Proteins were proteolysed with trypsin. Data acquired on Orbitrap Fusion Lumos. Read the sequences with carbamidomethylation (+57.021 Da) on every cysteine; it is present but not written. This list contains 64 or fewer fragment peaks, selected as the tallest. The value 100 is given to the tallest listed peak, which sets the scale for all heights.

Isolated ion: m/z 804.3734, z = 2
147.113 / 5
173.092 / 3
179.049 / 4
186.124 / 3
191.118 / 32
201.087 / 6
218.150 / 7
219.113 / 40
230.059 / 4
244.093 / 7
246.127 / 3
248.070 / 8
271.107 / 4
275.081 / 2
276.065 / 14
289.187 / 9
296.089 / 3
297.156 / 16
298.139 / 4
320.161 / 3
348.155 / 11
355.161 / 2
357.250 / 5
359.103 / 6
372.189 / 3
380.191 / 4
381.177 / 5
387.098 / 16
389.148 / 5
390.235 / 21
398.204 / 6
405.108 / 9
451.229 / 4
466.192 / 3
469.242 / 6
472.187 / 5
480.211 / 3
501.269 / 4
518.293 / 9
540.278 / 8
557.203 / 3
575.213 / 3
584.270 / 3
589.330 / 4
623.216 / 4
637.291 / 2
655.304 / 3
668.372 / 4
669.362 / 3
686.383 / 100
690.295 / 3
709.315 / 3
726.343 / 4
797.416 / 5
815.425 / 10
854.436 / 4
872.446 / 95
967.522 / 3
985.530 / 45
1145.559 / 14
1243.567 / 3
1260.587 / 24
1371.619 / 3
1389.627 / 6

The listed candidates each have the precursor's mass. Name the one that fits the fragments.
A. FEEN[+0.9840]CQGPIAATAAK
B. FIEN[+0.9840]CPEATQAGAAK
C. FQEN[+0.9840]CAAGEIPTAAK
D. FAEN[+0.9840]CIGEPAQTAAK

FAEN[+0.9840]CIGEPAQTAAK, candidate D. Count of matched b and y ions: 4 for A, 3 for B, 4 for C and 16 for D.

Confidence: firm
Matched peaks: y7 = 686.383; y9 = 872.446; y10 = 985.530; b2 = 219.113; a2 = 191.118; y12 = 1260.587; y4 = 390.235; PAQ internal = 297.156; EN[+0.9840]C-H2O internal = 387.098; N[+0.9840]C internal = 276.065; y11 = 1145.559; b3 = 348.155; y8 = 815.425; y3 = 289.187; y5 = 518.293; EN[+0.9840]C internal = 405.108; PAQTAA internal = 540.278; N[+0.9840]C-CO internal = 248.070; y2 = 218.150; PAQTA internal = 469.242; PAQT internal = 398.204; y13 = 1389.627; AE internal = 201.087; N[+0.9840]CI internal = 389.148; y1 = 147.113; y8-H2O = 797.416; EPA internal = 298.139; y6 = 589.330; y9-H2O = 854.436; y5-NH3 = 501.269; y7-H2O = 668.372; b5 = 623.216; TA internal = 173.092; y7-NH3 = 669.362; y13-H2O = 1371.619; a3 = 320.161; y10-H2O = 967.522; y12-NH3 = 1243.567; AQTA internal = 372.189; GEPA internal = 355.161